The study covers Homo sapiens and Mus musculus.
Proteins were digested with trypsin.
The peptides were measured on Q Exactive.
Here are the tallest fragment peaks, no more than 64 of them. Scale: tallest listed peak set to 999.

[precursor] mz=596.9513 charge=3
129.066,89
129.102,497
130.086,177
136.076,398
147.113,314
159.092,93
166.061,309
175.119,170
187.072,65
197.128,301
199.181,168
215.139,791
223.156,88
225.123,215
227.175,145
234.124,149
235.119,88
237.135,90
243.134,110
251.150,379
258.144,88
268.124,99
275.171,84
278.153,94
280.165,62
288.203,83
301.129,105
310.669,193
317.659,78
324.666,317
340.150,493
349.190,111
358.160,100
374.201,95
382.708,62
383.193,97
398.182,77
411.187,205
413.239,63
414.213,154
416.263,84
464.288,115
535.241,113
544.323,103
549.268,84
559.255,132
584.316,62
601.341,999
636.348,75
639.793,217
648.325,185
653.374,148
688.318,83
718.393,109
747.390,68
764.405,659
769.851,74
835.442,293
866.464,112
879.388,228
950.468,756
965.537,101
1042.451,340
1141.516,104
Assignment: IHYPHVYDSQAEAMK [99%]
Chemical formula: C80H117N21O24S
Mass error: +1.1 ppm
Intensity explained: 35%
Bond coverage: 11 of 14
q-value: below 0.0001
Protein match: Activating signal cointegrator 1 complex subunit 3 (ASCC3, Q8N3C0)
Peaks accounted for: y1-H2O at 129.102, y1-NH3 at 130.086, imm. Y at 136.076, y1 at 147.113, a2 at 223.156, b2 at 251.150, y2 at 278.153, b5++ at 324.666, y3 at 349.190, b6++ at 374.201, HYP internal at 398.182, b3 at 414.213, HYPH internal at 535.241, y5 at 549.268, y14+++ at 559.255, y11++ at 639.793, b5 at 648.325, y12++ at 688.318, b6 at 747.390, y13++ at 769.851, y8 at 879.388, y9 at 1042.451, y10 at 1141.516